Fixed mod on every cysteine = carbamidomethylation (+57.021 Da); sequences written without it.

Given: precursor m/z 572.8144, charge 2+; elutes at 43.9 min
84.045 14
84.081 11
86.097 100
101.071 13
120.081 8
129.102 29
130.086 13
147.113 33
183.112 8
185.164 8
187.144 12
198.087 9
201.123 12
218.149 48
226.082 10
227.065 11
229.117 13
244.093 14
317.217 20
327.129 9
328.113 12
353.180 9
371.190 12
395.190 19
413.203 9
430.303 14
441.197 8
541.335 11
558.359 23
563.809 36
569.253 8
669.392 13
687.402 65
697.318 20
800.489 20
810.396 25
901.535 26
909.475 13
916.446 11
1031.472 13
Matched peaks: 147.113: y1 +K | 218.149: y2 +A | 317.217: y3 +V | 430.303: y4 +L | 558.359: y5 +Q | 687.402: y6 +E | 800.489: y7 +L | 901.535: y8 +T | 244.093: b2 +QD | 129.102: y1-H2O | 130.086: y1-NH3 | 201.123: y2-NH3 | 541.335: y5-NH3 | 669.392: y6-H2O | 226.082: b2-H2O | 227.065: b2-NH3 | 327.129: b3-H2O | 328.113: b3-NH3 | 441.197: b4-NH3 | 569.253: b5-H2O | 697.318: b6-H2O | 810.396: b7-H2O | 909.475: b8-H2O | 101.071: a1 | 563.809: precursor-H2O^2 | 353.180: internal-LEQ-H2O | 371.190: internal-LEQ | 84.045: imm(E-H2O) | 84.081: imm(K-NH3) | 86.097: imm(L/I)
Sequence: QDTLEQLVAK
Assignment confidence: 99%
Modifications: none | Calculated monoisotopic mass: 1143.6136 Da | Share of listed intensity explained: 86% | Bond coverage: 8 of 9 | Protein: ubiquitinyl hydrolase 1 (SMACR_02643, A0A8S9A397) | Position in protein: 634-643 | Protein's organism: Sordaria macrospora | Neutral mass: 1143.614 Da | Residues the ladder does not order: Q1-D2

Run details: Sample origin: Sordaria macrospora. Conditions of this sample: strain: R19027 (wild type); genotype: wild type; genome: PRJNA391581; material: mycelium; time: 7 days; medium: BMM liquid medium; method: trypsin digestion, pH 8. Proteolytic enzyme: trypsin.